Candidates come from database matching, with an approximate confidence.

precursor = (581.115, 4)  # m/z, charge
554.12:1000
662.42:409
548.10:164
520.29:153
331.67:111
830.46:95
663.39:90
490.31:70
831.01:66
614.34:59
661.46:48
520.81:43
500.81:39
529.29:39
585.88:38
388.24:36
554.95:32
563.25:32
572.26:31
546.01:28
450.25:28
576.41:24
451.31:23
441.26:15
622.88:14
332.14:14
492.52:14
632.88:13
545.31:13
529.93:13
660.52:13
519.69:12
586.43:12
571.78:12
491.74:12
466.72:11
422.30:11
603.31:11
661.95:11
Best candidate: [TMTpro]-VVPDLATGLGK[TMTpro]PNK[TMTpro]
How sure: 0.90
Calculated monoisotopic mass: 2320.4300 Da | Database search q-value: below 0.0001 | Source protein: Solute-binding protein family 5 domain-containing protein (KY5_5282, A0A291QES0) | Residues: 95-108 | Taxon: Streptomyces formicae | Precursor neutral mass: 2320.431 Da | Residues whose order the peaks leave open: V1-T7, P12-K14
Fragment assignments:
* 662.42 = y3
* 548.10 = y4++
* 520.29 = b8-H2O++
* 331.67 = y3++
* 830.46 = b11++
* 663.39 = y3 isotope
* 614.34 = b10++
* 661.46 = y7++
* 500.81 = b7++
* 529.29 = b8++
* 585.88 = b9++
* 576.41 = y5++

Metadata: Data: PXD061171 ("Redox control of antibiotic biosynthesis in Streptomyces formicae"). The sample was obtained from Streptomyces formicae. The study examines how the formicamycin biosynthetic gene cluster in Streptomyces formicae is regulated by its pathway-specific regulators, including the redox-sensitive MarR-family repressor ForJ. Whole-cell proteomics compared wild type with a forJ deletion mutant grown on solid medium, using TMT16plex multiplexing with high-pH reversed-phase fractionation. Conditions of this sample: material: whole-cell biomass; medium: SFM agar; time: 5 days growth. Proteolytic enzyme: trypsin. Spectra from Orbitrap Eclipse, fragmentation method CID. Fragment m/z values are accurate only to about 0.5.